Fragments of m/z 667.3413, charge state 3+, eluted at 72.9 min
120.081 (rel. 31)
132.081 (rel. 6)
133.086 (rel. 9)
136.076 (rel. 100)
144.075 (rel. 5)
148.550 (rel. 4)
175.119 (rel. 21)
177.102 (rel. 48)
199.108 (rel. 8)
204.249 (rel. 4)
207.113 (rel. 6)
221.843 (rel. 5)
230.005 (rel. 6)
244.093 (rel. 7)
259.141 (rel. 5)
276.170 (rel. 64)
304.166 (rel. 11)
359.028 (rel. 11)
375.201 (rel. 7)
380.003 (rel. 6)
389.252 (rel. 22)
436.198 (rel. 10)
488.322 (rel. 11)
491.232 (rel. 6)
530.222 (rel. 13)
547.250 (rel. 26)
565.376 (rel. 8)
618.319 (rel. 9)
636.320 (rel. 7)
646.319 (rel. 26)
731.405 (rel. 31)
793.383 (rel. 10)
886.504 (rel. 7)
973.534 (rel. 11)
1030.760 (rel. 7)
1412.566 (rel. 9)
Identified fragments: Imm-Y 136.076, y2 276.170, a1 177.102, y6 731.405, Imm-F 120.081, b6 646.319, b5 547.250, y3 389.252, y1 175.119, y4 488.322, b2 304.166, y8 973.534, b7 793.383, int. NE 244.093, b3 375.201, y2-NH3 259.141
Candidates:
- [+57.0215]-FVADGVFYAELNEVLTR	75%
- something unlisted	25%
Measured neutral mass: 1999.002 Da

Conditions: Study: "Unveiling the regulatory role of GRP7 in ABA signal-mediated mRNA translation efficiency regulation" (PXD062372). Organism(s): Arabidopsis thaliana. Experimental condition: material: seedlings, 3 days old; strain: Col-0; genotype: pACTIN2::FLAG-eL18y transgenic; extract: anti-FLAG immunoprecipitate; method: in-gel digest, nanoLC-MS/MS Q Exactive. The proteins had been digested by trypsin. How were the ions fragmented? By HCD.